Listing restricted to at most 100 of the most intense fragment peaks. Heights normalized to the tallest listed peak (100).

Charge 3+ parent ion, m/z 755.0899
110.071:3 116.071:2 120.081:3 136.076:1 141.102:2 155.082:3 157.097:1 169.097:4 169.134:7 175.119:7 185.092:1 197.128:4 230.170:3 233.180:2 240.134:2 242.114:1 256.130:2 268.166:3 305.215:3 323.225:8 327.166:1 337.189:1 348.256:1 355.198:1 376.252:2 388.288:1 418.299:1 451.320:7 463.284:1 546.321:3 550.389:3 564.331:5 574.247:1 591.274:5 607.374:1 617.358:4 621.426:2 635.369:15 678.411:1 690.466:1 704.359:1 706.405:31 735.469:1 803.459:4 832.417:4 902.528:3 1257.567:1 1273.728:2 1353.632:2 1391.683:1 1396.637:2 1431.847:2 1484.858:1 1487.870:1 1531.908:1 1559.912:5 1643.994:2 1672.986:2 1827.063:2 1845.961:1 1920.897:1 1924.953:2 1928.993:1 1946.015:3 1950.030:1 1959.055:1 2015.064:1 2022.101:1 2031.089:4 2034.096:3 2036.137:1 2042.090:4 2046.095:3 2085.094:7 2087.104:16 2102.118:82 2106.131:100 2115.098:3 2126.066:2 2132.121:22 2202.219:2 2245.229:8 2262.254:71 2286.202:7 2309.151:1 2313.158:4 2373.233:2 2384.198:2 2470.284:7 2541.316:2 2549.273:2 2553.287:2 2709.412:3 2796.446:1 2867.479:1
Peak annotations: 175.119 [y1] | 591.274 [y5] | 704.359 [y6] | 832.417 [y7] | 1845.961 [y13] | 418.299 [b1] | 1431.847 [b7] | 1559.912 [b8] | 1672.986 [b9] | 1827.063 [b11] | 574.247 [y5-NH3] | 1396.637 [y12-NH3] | 1531.908 [a8] | 136.076 [immonium Y] | 305.215 [cleaved tag]
Candidates:
* [+304.2071]-LK[+304.2071]PGYLEQLPGMMR with a sodium ion in place of a proton (+21.982 Da); the site is not settled (uncertain)

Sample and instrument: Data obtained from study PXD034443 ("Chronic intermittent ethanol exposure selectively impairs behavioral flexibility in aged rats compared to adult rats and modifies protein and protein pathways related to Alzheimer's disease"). The sample analysed here came from Rattus norvegicus. Recorded for this sample: material: hippocampus; time: aged (70 weeks old at start); tmt mix: ethanol gavage and water gavage rats; fraction: 20. enzyme=trypsin. What were the spectra measured on? Q Exactive HF.